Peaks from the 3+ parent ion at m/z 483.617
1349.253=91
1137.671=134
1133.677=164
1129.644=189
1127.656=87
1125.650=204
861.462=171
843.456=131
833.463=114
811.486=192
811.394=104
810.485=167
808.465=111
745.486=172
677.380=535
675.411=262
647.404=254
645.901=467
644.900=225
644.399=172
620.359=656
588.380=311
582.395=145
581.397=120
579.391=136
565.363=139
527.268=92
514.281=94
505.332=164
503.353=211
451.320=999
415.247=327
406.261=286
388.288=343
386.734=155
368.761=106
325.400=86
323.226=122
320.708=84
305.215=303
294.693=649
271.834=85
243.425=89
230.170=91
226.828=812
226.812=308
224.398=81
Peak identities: {"451.320": "y1", "588.380": "y2", "294.693": "y2^2", "675.411": "y3", "386.734": "y4^2", "415.247": "y5^2", "406.261": "b1", "505.332": "b2", "620.359": "b3", "677.380": "b4", "861.462": "b6", "843.456": "b6-H2O", "305.215": "tag ion"}
Putative IDs:
1) [TMTpro]-TVDGPSHK[TMTpro], 99%
Modifications: a TMTpro tag on the N-terminus and a TMTpro tag on K8; Calculated monoisotopic mass: 1447.8280 Da; Matched intensity: 45%; Cleavages seen: 7 of 7; Measured neutral mass: 1447.829 Da

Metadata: The peptides come from proteins digested with trypsin. The instrument in this experiment was Orbitrap Fusion Lumos.